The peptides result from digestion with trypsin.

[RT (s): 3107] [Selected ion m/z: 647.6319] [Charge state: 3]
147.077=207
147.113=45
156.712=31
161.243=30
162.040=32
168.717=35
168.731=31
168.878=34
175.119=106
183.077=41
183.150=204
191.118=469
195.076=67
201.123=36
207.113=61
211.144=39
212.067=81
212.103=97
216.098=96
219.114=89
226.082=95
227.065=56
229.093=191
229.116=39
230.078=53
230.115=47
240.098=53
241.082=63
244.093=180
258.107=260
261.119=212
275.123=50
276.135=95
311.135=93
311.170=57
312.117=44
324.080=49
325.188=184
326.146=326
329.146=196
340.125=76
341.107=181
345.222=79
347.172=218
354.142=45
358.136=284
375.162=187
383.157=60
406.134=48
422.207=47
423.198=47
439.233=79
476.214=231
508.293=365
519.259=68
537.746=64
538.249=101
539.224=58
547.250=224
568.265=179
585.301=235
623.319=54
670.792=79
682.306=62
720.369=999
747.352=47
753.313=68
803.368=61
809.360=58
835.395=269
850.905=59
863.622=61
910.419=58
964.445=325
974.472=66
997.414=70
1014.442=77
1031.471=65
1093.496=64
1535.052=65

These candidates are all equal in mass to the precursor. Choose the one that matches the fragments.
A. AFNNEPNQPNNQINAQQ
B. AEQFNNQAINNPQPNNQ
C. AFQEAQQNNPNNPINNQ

Answer: C
b and y ion matches: 2 for A, 5 for B and 9 for C.

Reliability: very high
Matched peaks: 147.077 is y1; 191.118 is a2; 219.114 is b2; 244.093 is y2-NH3; 261.119 is y2; 311.135 is internal QEA-H2O; 325.188 is internal NPI; 326.146 is internal NNP; 329.146 is internal QEA; 347.172 is b3; 358.136 is y3-NH3; 375.162 is y3; 423.198 is internal PNNP; 439.233 is internal NNPI; 476.214 is b4; 519.259 is a5; 547.250 is b5; 585.301 is y5; 803.368 is b7